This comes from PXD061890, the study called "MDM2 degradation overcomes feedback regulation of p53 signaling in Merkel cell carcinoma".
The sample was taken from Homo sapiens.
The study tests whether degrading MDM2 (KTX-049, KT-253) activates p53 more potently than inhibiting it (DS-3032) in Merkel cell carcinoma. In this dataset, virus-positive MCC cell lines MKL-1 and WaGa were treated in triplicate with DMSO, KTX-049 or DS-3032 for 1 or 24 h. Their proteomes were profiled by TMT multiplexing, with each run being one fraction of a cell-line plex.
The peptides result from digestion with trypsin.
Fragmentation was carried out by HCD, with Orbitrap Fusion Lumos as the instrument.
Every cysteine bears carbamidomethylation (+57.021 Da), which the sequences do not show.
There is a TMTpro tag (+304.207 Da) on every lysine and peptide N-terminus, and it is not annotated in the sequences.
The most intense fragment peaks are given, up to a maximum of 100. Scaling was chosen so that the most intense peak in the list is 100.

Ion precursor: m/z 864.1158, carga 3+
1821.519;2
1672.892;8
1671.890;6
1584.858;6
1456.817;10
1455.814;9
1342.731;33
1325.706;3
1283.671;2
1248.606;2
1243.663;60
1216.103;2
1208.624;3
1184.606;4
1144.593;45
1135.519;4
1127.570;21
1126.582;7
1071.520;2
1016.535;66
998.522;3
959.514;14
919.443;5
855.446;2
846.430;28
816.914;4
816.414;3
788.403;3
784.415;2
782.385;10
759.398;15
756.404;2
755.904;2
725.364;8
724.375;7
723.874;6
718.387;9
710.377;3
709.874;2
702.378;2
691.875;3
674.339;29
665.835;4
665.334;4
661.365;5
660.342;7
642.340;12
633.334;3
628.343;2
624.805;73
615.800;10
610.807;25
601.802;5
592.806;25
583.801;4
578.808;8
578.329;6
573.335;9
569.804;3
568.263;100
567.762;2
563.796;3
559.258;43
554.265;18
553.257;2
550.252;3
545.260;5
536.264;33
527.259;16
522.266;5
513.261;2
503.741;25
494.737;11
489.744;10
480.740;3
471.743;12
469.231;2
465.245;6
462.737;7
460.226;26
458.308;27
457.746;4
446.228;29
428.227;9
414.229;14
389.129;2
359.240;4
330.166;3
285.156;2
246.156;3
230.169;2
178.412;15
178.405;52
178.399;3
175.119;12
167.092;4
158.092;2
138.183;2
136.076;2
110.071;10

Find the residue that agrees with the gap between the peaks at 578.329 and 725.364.
The gap amounts to 147.035; the matching residue is methionine (M) with oxidation at residue mass 147.035.

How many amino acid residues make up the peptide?
Its length is 21 residues.

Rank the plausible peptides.
1. CLM(+15.99)GHSEIVVQGLSGEDVLAR (almost certain)

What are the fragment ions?
  568.263 b7^2
  624.805 b8^2
  1016.535 y10
  1243.663 y12
  1144.593 y11
  559.258 b7-H2O^2
  1342.731 y13
  674.339 b9^2
  846.430 y8
  458.308 y4
  460.226 b5^2
  503.741 b6^2
  1127.570 y11-NH3
  759.398 y7
  959.514 y9
  471.743 y9-NH3^2
  175.119 y1
  494.737 b6-H2O^2
  782.385 b4
  110.071 immonium H
  1456.817 y14 iso1
  615.800 b8-H2O^2
  1455.814 y14
  573.335 y5
  718.387 b4-CH4SO
  1672.892 y16 iso1
  725.364 b3
  724.375 b10^2 iso1
  1126.582 y11-H2O
  465.245 b1
  578.329 b2
  723.874 b10^2
  1584.858 y15
  1671.890 y16
  919.443 b5
  661.365 b3-CH4SO
  665.835 b9-H2O^2 iso1
  359.240 y3
  1184.606 b8-CH4SO
  665.334 b9-H2O^2
  816.914 b12^2 iso1
  1135.519 b7
  246.156 y2
  330.166 internal-SEI
  563.796 y11-H2O^2
  816.414 b12^2
  998.522 y10-H2O
  1325.706 y13-NH3
  855.446 b5-CH4SO
  784.415 y15-NH3^2
  1283.671 b9-CH4SO
  1071.520 b7-CH4SO
  389.129 internal-SGED
  1248.606 b8
  702.378 y6
  158.092 y1-NH3
  285.156 internal-VQG

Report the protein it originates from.
Protein arginine N-methyltransferase 6 (PRMT6, Q96LA8), residues 229 to 249.

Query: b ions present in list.
b1, b2, b3, b4, b5, b6, b7, b8, b9, b10 and b12.

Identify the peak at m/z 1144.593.
At m/z 1144.593 the ion is y11, which denotes the last 11 residues (QGLSGEDVLAR), charge 1+.

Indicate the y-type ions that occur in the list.
y1, y2, y3, y4, y5, y6, y7, y8, y9, y10, y11, y12, y13, y14, y15 and y16.